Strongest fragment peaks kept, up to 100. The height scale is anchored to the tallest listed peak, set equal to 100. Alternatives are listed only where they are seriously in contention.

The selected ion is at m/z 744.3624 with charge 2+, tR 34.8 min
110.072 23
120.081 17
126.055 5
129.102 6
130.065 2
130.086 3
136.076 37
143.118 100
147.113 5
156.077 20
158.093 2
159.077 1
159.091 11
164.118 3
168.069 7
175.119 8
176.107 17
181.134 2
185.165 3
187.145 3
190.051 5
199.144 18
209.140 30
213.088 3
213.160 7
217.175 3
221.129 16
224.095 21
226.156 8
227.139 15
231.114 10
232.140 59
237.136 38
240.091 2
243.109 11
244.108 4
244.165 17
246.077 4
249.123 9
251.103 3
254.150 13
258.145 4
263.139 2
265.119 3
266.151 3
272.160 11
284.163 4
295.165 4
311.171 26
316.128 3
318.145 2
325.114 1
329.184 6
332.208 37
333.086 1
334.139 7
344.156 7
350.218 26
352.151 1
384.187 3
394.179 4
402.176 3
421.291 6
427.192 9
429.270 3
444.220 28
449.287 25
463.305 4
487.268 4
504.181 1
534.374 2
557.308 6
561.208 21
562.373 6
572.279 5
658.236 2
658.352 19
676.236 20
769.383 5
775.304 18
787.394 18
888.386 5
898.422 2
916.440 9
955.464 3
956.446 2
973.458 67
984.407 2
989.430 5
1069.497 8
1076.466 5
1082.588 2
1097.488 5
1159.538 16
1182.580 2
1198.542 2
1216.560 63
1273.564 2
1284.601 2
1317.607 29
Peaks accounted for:
ion	m/z
y1 +R	175.119
y2 +G	232.140
y4 +PD	444.220
y5 +L	557.308
y6 +T	658.352
y7 +E	787.394
y8 +E	916.440
y9 +G	973.458
y10 +W	1159.538
y11 +G	1216.560
y12 +T	1317.607
b2 +[+57.0215]-IT	272.160
b3 +G	329.184
b5 +WG	572.279
y1-NH3	158.093
y4-NH3	427.192
y7-H2O	769.383
y8-H2O	898.422
y11-H2O	1198.542
b2-H2O	254.150
b3-H2O	311.171
a1	143.118
a2	244.165
internal-TG	159.077
internal-PD	213.088
internal-GW	244.108
internal-TGWG	402.176
imm. W	159.091
Match: [+57.0215]-ITGWGEETLPDGR
Match probability: 0.85
Could also be: none close
Modified residues: carbamidomethylation on the N-terminus
Precursor mass error: +3.4 ppm
Cleavages seen: 11 of 12
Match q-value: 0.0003
Source protein: Tubulointerstitial nephritis antigen-like (Tinagl1, Q99JR5)
Taxon: Mus musculus
Stretches of unproven order: P10-D11

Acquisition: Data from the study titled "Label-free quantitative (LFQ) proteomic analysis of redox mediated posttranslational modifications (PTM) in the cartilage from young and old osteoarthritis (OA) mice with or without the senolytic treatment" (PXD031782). Sample source (organism): Mus musculus. Sample details: strain: C57BL/6; material: knee joint cartilage; health: osteoarthritis (anterior cruciate ligament transection). The protease here was trypsin. The instrument was Q Exactive HF.